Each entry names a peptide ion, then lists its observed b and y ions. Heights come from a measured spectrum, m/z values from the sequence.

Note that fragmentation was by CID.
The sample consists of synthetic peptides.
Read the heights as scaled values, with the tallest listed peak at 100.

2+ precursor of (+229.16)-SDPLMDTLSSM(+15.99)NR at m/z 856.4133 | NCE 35
289.162 / 2 <y2>
317.202 / 6 <b1>
432.229 / 100 <b2>
523.229 / 1 <y4>
529.282 / 1 <b3>
610.261 / 3 <y5>
642.366 / 5 <b4>
824.393 / 17 <y7>
888.433 / 41 <b6>
939.420 / 4 <y8>
989.481 / 2 <b7>
1070.460 / 3 <y9>
1102.565 / 6 <b8>
1189.597 / 3 <b9>
1276.629 / 1 <b10>
1280.597 / 73 <y11>
1395.624 / 2 <y12>
1537.708 / 1 <b12>

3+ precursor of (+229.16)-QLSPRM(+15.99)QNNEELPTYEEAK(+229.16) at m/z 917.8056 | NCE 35
447.313 / 2 <y2>
533.785 / 2 <y7^2>
558.345 / 1 <b3>
576.355 / 2 <y3>
705.398 / 2 <y4>
722.364 / 1 <b10^2>
786.885 / 5 <b11^2>
811.499 / 7 <b5>
843.428 / 6 <b12^2>
868.461 / 4 <y5>
897.441 / 100 <y13^2>
969.509 / 1 <y6>
1066.562 / 9 <y7>
1088.531 / 1 <b16^2>
1179.646 / 2 <y8>
1197.594 / 1 <y18^2>

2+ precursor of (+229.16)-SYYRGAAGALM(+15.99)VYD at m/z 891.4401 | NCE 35
563.796 / 9 <b9^2>
620.338 / 27 <b10^2>
693.856 / 100 <b11^2>
743.390 / 91 <b12^2>
824.921 / 64 <b13^2>
998.526 / 9 <b7>
1126.584 / 9 <b9>
1239.668 / 18 <b10>

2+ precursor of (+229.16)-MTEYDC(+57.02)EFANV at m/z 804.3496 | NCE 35
232.129 / 5 <y2>
303.166 / 6 <y3>
361.211 / 6 <b1>
450.235 / 6 <y4>
462.258 / 6 <b2>
591.301 / 23 <b3>
739.308 / 25 <y6>
754.364 / 31 <b4>
854.335 / 5 <y7>
869.391 / 23 <b5>
1017.398 / 6 <y8>
1029.422 / 22 <b6>
1158.464 / 100 <b7>
1305.533 / 31 <b8>
1376.570 / 42 <b9>

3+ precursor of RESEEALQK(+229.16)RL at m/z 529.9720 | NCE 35
286.151 / 4 <b2>
387.263 / 8 <y4^2>
472.228 / 8 <b8^2>
479.324 / 73 <y6^2>
502.226 / 27 <b4>
543.845 / 23 <y7^2>
608.367 / 8 <y8^2>
631.268 / 42 <b5>
650.857 / 31 <b9^2>
651.883 / 46 <y9^2>
702.305 / 27 <b6>
716.404 / 100 <y10^2>
815.389 / 8 <b7>

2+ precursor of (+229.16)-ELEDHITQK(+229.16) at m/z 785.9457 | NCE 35
359.213 / 12 <b1>
359.737 / 1 <y4^2>
376.276 / 20 <y1>
472.297 / 7 <b2>
485.780 / 2 <y6^2>
504.334 / 10 <y2>
598.311 / 1 <b8^2>
601.339 / 18 <b3>
605.382 / 42 <y3>
606.843 / 12 <y8^2>
716.366 / 100 <b4>
718.466 / 17 <y4>
853.425 / 24 <b5>
855.525 / 87 <y5>
966.509 / 20 <b6>
970.552 / 18 <y6>
1067.557 / 4 <b7>
1099.594 / 10 <y7>
1195.616 / 8 <b8>
1212.679 / 11 <y8>

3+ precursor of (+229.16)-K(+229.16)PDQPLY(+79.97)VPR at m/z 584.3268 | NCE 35
272.172 / 2 <y2>
294.218 / 6 <b1^2>
364.181 / 5 <y5^2>
400.258 / 100 <b3^2>
412.707 / 2 <y6^2>
464.287 / 18 <b4^2>
512.813 / 1 <b5^2>
569.355 / 8 <b6^2>
587.428 / 1 <b1>
614.270 / 2 <y4>
690.870 / 10 <b7^2>
727.354 / 2 <y5>
740.404 / 10 <b8^2>
788.931 / 3 <b9^2>
799.508 / 7 <b3>
824.407 / 13 <y6>
927.566 / 2 <b4>
952.465 / 1 <y7>
1164.545 / 5 <y9>